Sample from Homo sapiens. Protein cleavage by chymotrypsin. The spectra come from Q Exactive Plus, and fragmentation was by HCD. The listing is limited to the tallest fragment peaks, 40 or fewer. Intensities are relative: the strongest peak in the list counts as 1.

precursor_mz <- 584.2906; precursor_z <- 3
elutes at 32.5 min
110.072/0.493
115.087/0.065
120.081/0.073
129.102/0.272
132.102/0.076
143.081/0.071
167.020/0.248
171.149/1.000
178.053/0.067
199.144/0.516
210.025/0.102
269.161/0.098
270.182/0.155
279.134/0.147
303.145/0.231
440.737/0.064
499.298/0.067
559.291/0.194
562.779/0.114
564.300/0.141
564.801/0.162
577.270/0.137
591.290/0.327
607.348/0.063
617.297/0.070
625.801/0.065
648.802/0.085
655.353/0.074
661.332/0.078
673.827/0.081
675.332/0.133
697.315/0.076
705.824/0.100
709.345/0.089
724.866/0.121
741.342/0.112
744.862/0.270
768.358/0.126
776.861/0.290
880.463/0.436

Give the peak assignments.
y1 +L = 132.10, y2 +H = 269.16, y5 +TRE = 655.35, y7 +PQ = 880.46, y7++ = 440.74, y9++ +PM[Oxidation] = 562.78, y10++ +G = 591.29, y11++ +D = 648.80, y12++ +N = 705.82, y13++ +A = 741.34, y14++ +A = 776.86, b2 +VV = 199.14, b3 +A = 270.18, y10-CH4SO++ = 559.29, y12-CH4SO++ = 673.83, y12-NH3++ = 697.32, y13-CH4SO++ = 709.35, y14-CH4SO++ = 744.86, a2 = 171.15, int AA-CO = 115.09, int AA = 143.08, imm. H = 110.07

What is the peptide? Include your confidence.
VVAANDGPM[Oxidation]PQTREHL (prob. 0.99)

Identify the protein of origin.
Elongation factor Tu, mitochondrial (TUFM, P49411), residues 153 to 168.